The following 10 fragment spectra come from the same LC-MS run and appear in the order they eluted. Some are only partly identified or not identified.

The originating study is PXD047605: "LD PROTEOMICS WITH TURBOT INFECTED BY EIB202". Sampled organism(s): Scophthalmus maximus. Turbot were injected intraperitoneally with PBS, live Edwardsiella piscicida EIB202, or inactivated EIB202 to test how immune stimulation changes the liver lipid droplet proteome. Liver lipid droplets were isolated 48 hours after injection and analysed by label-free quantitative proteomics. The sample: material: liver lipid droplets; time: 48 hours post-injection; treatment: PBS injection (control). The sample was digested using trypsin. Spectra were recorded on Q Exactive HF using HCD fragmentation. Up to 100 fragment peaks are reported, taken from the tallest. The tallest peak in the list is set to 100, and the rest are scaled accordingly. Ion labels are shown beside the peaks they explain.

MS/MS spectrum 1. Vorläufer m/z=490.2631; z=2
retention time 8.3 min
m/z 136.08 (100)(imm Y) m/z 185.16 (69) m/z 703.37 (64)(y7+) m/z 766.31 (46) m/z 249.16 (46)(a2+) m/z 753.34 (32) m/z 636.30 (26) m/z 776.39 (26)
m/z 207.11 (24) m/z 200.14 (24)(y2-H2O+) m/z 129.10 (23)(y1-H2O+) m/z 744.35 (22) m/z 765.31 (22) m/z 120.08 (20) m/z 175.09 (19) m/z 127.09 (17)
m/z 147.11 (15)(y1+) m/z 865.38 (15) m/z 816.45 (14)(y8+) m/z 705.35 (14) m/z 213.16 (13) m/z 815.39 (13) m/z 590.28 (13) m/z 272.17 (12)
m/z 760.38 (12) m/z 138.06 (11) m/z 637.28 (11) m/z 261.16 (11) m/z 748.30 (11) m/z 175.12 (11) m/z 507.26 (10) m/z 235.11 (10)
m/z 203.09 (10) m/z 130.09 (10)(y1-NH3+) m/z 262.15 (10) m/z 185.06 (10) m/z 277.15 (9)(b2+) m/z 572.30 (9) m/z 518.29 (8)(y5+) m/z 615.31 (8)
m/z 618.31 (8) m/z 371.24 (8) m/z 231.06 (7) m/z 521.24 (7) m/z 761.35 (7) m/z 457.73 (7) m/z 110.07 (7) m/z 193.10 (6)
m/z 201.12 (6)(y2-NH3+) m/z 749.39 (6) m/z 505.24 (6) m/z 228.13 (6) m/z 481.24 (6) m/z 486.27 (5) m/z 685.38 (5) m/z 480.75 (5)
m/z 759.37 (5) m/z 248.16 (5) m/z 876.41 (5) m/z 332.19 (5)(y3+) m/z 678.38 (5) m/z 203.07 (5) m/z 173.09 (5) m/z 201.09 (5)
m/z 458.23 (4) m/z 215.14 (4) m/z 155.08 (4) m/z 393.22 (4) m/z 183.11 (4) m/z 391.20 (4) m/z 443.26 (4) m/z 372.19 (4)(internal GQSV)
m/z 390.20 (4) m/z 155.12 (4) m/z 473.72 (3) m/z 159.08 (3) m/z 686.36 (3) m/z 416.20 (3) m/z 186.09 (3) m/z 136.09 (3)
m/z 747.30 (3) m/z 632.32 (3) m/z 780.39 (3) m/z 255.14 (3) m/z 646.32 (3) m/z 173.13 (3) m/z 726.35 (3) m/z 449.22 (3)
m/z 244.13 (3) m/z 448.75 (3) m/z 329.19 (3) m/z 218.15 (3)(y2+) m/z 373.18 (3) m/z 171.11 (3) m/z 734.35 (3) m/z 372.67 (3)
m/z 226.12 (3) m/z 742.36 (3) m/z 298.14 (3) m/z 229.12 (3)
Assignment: YLGQSVNAK (85%)
Probable co-eluting peptide: DDIENM[+15.9949]VK [z=2] - b2+ 231.06, y3+ 393.22, y4+ 507.26, y5+ 636.30, y6+ 749.39

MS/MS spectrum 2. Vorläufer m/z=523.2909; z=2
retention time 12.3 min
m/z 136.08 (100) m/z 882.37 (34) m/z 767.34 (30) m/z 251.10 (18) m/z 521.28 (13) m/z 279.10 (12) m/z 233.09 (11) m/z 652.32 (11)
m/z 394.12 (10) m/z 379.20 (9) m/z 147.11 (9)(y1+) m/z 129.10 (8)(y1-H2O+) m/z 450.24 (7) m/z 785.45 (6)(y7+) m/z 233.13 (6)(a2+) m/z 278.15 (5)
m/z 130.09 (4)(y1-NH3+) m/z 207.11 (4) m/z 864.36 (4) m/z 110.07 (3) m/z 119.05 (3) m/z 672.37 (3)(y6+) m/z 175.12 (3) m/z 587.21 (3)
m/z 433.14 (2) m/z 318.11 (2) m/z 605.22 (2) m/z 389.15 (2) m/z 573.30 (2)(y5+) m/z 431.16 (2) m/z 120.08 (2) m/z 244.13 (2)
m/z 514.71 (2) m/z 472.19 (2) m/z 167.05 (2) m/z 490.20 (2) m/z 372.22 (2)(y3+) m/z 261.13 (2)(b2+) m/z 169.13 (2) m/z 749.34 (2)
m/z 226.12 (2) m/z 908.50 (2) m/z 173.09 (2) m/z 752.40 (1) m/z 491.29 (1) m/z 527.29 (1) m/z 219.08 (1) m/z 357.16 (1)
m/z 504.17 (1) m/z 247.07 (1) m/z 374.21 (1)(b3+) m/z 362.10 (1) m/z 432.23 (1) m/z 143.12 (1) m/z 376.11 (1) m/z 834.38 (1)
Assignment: M[+15.9949]ILVNSPQK (80%)

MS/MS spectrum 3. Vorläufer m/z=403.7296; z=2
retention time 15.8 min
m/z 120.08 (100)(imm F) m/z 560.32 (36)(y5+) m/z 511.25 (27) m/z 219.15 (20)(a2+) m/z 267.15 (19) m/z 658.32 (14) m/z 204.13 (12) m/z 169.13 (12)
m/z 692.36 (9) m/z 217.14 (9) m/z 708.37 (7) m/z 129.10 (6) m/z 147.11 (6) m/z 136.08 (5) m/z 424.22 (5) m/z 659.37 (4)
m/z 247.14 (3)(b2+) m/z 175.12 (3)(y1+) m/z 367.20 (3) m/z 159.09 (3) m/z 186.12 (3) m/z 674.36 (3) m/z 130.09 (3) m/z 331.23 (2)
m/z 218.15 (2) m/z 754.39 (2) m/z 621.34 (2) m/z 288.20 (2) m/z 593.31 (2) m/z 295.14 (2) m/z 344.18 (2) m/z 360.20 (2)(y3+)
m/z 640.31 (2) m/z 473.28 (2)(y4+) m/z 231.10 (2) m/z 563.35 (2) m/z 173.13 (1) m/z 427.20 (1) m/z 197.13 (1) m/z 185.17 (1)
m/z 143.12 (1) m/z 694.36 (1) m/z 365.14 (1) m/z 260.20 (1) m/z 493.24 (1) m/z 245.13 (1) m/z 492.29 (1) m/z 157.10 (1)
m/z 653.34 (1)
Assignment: FVSINAR (30%)
Probable co-eluting peptide: FFSGYGK [z=2] - y1+ 147.11, y2+ 204.13, b2+ 295.14, y3+ 367.20, y4+ 424.22, y5+ 511.25, y6+ 658.32

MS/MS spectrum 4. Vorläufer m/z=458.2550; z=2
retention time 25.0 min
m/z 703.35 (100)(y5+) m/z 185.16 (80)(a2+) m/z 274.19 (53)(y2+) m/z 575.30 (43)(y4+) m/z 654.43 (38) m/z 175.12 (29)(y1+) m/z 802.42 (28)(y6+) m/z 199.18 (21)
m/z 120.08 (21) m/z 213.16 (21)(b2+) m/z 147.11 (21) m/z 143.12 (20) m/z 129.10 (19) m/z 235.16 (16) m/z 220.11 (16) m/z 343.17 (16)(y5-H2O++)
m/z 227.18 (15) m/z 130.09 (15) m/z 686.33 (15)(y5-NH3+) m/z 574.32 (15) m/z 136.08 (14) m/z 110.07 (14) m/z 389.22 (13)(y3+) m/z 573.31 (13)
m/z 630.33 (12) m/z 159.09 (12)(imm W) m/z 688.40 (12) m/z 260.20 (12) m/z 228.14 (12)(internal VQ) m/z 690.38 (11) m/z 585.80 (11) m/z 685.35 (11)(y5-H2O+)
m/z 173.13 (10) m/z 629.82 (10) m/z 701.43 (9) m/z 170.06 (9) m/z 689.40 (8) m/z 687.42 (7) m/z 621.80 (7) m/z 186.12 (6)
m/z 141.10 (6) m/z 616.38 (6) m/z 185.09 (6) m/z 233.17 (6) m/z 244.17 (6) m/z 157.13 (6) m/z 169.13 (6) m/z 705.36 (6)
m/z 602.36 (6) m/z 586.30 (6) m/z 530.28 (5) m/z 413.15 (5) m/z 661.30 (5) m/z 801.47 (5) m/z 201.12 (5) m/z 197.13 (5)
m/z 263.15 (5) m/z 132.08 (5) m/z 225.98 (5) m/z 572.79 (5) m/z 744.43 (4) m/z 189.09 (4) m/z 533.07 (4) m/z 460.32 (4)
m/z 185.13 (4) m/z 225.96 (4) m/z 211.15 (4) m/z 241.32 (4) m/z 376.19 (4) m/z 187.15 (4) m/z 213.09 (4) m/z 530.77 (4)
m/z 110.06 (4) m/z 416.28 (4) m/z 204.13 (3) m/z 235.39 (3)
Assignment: IVQWDVR (98%)

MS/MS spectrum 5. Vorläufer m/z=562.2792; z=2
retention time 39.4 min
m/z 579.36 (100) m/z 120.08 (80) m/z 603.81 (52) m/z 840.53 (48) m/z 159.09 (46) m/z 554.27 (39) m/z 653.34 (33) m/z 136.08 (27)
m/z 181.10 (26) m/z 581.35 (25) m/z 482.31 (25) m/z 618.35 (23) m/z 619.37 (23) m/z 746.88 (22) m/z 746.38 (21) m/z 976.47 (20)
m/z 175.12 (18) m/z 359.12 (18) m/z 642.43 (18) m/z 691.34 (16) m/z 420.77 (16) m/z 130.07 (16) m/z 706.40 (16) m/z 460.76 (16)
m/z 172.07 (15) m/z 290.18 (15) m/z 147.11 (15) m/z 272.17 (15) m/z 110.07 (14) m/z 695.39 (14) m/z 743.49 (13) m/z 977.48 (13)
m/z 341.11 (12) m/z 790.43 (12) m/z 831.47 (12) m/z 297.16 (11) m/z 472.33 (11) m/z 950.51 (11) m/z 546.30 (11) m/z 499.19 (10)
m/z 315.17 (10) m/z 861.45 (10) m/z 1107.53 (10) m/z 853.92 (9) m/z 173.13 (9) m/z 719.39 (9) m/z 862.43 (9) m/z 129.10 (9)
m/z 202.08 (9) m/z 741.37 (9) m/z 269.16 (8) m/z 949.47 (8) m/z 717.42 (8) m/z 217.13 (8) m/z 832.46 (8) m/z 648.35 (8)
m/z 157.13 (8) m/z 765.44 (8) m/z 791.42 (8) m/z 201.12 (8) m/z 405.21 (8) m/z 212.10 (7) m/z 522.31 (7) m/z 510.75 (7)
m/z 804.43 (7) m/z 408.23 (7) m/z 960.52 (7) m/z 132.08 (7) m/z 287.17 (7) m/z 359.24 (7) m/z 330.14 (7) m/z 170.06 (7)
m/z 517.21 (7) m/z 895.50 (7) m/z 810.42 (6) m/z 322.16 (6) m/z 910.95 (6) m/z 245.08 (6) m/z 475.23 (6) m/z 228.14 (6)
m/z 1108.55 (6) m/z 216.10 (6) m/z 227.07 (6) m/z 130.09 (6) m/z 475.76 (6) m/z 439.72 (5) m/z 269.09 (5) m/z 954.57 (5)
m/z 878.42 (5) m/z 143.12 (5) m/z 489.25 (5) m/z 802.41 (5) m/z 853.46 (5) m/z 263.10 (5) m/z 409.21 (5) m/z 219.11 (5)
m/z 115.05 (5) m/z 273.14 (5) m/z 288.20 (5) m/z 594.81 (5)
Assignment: unknown

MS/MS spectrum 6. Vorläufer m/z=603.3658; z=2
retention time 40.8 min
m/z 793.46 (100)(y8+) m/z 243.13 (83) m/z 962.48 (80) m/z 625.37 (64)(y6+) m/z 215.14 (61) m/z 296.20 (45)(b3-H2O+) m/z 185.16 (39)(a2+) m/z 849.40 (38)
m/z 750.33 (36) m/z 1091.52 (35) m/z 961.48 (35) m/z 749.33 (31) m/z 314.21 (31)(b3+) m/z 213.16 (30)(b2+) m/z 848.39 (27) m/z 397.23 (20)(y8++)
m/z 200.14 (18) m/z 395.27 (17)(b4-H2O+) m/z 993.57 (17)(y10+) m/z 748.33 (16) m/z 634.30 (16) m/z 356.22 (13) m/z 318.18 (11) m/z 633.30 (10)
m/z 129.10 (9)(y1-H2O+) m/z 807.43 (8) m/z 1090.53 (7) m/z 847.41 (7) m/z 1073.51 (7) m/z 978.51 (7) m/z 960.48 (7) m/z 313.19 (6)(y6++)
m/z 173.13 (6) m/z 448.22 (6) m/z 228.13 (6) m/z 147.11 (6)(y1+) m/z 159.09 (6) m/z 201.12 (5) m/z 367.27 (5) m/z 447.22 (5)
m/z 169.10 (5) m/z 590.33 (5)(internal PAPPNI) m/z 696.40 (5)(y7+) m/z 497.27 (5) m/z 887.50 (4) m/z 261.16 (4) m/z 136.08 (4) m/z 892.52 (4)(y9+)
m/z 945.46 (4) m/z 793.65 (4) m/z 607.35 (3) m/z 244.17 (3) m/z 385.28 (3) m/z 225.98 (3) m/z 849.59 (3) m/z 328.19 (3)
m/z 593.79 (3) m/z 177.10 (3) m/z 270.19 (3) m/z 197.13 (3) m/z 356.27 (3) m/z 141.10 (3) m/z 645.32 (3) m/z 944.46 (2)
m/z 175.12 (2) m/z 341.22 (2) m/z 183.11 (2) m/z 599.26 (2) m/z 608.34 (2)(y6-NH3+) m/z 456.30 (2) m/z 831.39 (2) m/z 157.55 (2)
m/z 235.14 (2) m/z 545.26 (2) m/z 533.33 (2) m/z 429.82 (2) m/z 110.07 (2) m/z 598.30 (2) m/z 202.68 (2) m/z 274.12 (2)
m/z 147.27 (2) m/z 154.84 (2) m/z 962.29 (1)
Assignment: VITVPAPPNIGK (90%)
Probable co-eluting peptide: IELVDWEGNK [z=2] - b2+ 243.13, y2+ 261.16, y3+ 318.18, b3+ 356.22, y4+ 447.22, y5+ 633.30, y6+ 748.33, y8+ 960.48

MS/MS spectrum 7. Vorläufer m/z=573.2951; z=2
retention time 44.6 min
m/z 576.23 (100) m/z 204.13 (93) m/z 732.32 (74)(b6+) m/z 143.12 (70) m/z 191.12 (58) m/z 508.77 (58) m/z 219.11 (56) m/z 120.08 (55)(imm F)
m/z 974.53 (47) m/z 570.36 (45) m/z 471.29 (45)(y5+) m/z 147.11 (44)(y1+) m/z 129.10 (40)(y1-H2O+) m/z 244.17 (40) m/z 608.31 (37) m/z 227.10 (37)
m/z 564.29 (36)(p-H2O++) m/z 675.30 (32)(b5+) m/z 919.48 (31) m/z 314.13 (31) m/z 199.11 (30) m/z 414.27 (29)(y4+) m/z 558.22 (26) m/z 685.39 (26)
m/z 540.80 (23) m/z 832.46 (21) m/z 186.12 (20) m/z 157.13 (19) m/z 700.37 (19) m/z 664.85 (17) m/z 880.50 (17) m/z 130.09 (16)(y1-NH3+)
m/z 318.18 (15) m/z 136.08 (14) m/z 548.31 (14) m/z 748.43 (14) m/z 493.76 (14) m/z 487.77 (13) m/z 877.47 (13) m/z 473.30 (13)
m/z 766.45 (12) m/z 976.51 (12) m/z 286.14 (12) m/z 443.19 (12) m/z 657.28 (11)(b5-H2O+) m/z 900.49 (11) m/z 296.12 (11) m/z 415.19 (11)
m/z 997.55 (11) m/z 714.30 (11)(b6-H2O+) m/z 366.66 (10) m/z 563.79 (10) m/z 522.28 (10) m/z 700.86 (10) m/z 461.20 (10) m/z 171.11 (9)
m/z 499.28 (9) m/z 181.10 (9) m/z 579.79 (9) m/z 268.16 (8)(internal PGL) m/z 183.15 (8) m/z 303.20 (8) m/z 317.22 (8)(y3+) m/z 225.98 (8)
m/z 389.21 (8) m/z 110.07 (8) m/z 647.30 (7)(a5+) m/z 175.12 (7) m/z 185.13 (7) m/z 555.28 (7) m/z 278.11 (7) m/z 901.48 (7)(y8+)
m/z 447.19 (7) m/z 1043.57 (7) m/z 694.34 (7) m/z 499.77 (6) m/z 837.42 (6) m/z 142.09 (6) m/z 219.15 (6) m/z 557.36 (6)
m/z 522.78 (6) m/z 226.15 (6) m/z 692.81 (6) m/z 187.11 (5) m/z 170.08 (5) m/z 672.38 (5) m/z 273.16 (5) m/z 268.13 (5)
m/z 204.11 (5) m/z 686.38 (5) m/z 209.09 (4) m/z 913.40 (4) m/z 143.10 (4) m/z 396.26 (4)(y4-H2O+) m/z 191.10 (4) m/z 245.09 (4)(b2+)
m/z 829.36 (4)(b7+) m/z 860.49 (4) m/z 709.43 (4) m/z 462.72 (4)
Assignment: [+42.0106]-MAWFPGPGLK (40%)

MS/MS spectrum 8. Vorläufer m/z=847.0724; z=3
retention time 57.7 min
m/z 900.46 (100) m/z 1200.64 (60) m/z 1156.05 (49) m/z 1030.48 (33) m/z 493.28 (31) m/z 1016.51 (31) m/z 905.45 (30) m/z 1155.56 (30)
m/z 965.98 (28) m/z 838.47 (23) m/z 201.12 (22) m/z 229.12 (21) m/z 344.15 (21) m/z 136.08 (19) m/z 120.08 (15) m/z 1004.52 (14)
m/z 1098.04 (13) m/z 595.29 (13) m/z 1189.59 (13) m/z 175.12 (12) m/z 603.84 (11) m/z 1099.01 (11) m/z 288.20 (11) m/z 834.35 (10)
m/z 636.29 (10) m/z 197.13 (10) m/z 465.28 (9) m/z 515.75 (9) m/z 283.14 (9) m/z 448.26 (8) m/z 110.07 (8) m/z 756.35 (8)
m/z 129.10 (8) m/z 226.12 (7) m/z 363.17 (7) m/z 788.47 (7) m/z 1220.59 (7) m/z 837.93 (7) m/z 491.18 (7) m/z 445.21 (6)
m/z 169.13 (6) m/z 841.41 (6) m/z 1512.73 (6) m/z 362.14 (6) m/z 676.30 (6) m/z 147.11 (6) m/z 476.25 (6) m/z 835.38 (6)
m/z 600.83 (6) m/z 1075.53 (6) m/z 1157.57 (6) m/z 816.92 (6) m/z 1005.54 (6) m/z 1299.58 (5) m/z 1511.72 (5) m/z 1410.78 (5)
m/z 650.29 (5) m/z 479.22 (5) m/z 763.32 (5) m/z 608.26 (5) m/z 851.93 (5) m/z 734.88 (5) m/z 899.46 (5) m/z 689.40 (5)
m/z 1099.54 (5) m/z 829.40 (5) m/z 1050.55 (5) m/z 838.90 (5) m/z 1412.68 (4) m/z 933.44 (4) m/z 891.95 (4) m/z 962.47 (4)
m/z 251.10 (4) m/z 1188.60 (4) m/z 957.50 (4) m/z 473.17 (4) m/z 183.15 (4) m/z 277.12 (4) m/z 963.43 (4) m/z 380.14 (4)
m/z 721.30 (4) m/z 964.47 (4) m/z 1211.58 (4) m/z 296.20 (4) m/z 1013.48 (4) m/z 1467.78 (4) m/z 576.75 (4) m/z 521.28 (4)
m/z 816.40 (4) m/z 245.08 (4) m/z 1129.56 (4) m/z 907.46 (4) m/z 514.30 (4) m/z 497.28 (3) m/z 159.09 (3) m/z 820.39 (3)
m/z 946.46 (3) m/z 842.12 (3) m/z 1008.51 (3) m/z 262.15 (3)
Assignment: unassigned

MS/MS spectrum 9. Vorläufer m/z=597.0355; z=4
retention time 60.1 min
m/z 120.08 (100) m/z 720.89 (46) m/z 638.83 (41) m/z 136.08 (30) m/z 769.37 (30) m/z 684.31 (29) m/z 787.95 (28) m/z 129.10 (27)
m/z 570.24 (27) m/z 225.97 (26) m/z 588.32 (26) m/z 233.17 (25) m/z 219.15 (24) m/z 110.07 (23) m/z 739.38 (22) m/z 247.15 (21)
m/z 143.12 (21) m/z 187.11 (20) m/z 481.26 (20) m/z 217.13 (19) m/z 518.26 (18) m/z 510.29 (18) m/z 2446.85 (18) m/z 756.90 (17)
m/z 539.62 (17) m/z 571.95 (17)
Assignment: no confident match

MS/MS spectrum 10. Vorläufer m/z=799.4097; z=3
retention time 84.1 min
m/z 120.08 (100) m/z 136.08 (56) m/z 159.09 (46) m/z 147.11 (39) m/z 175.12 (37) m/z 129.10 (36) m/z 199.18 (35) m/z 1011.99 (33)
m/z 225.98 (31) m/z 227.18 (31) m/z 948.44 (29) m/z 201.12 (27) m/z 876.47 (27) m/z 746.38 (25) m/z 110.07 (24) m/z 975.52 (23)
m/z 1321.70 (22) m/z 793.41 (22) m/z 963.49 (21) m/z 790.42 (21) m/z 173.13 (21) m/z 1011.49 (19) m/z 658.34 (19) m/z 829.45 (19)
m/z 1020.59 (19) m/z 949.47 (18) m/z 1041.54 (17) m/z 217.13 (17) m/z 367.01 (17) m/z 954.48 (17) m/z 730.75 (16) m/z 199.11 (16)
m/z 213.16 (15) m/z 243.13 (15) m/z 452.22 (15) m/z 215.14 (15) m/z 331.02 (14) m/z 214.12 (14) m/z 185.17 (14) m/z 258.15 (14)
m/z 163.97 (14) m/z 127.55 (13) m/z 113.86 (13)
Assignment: unassigned